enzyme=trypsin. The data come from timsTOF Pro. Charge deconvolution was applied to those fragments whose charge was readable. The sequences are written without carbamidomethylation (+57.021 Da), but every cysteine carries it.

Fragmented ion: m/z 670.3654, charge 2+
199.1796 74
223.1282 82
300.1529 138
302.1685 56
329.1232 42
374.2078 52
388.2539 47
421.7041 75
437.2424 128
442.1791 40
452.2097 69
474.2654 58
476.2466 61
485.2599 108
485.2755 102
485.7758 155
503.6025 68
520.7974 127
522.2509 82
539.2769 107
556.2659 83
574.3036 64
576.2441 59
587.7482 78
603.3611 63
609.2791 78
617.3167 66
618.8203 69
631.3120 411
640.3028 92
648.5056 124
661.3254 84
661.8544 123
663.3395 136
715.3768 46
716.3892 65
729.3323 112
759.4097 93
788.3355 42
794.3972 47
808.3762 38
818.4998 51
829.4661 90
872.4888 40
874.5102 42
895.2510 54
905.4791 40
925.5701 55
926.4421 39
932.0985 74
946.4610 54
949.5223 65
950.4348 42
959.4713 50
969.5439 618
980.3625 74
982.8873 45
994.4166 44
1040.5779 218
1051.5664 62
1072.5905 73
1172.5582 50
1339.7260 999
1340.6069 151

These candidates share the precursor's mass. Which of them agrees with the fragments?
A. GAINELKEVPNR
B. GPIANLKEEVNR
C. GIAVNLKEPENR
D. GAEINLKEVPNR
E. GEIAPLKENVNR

Choice E, GEIAPLKENVNR.

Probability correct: 99%
Peak assignments:
- b3, 300.1529
- y8++, 485.2755
- y9++, 520.7974
- b11-H2O++, 574.3036
- y5, 631.3120
- parent-NH3++, 661.8544
- y6, 759.4097
- y7, 872.4888
- y8, 969.5439
- y9, 1040.5779
- b10, 1051.5664
- parent, 1339.7260